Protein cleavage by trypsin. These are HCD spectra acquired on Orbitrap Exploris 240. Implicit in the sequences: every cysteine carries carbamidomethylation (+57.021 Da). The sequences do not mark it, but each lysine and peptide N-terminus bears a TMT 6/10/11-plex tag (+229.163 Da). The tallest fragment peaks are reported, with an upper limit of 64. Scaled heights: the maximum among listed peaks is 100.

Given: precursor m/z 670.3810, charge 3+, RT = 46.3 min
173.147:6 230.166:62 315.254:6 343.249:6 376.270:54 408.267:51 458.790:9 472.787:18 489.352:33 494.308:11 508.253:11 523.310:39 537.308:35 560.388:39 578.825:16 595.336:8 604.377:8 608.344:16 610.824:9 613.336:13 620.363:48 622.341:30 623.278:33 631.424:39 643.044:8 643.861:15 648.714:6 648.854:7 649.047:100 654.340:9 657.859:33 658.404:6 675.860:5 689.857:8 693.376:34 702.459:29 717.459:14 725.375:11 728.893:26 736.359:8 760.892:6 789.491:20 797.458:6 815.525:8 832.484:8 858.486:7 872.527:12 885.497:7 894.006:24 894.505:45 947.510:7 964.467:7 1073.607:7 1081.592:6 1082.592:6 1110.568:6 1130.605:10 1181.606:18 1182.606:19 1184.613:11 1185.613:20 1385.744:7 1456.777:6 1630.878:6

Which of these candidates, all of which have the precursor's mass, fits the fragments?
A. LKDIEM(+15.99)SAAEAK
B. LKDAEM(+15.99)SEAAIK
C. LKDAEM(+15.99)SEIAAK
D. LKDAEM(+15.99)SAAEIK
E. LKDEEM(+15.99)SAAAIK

Result: E, LKDEEM(+15.99)SAAAIK.

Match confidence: 0.99
What each peak is: precursor-CH4SO+++ = 649.047 | whole tag = 230.166 | y1 = 376.270 | b3++ = 408.267 | y4 = 631.424 | y3 = 560.388 | b5++ = 537.308 | y2 = 489.352 | y5 = 702.459 | y6 = 789.491 | b4++ = 472.787 | y7-CH4SO = 872.527 | b9++ = 725.375 | y9-CH4SO = 1130.605 | b7++ = 654.340 | b6++ = 610.824 | b8++ = 689.857 | b3 = 815.525 | b9-CH4SO = 1385.744 | b5 = 1073.607 | b10-CH4SO = 1456.777 | b1 = 343.249 | b10++ = 760.892 | a1 = 315.254